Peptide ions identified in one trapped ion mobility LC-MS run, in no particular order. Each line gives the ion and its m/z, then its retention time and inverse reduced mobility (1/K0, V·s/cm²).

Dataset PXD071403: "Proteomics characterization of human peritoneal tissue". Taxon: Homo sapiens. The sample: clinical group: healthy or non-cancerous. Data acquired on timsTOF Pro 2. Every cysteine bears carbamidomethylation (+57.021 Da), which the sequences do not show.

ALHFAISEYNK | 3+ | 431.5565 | 35.4 min | 0.761
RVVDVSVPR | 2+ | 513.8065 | 17.2 min | 0.894
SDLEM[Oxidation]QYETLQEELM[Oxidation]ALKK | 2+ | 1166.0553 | 70.8 min | 1.228
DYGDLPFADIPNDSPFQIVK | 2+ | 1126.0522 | 82.5 min | 1.229